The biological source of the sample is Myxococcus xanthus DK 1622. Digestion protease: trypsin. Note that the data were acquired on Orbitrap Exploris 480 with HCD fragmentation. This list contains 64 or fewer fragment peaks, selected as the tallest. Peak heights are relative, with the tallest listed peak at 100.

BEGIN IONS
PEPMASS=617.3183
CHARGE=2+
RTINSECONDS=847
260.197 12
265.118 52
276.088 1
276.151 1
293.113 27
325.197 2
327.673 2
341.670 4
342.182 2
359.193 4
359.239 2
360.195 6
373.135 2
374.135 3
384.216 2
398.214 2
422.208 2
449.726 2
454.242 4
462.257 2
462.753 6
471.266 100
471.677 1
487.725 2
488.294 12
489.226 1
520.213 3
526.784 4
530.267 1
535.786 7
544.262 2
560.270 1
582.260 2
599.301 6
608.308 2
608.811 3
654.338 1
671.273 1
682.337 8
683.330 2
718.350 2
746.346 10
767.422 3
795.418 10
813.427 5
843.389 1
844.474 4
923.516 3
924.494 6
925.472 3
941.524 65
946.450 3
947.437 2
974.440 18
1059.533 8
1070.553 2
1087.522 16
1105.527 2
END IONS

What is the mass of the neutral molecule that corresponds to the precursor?
1232.622 Da. Working: subtract the proton mass 1.00728 from the m/z, then multiply by 2.

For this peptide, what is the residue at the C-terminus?
Residue: lysine (K).

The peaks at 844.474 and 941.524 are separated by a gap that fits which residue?
Subtraction gives 97.050, which matches the residue mass of proline (P) (97.053).

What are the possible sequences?
* YEPAREPMLK (0.99)

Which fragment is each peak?
mz,ion
260.20,y2
265.12,a2
293.11,b2
325.20,internal PAR
342.18,internal PML
422.21,b7²⁺
454.24,internal EPAR
462.26,y8-H2O²⁺
462.75,y8-NH3²⁺
471.27,y8²⁺
487.73,b8²⁺
488.29,y4
526.78,y9-H2O²⁺
535.79,y9²⁺
544.26,b9²⁺
608.31,prec-H2O²⁺
608.81,prec-NH3²⁺
682.34,internal PAREPM
718.35,a6
746.35,b6
844.47,y7
923.52,y8-H2O
924.49,y8-NH3
941.52,y8
946.45,a8
974.44,b8
1059.53,a9
1087.52,b9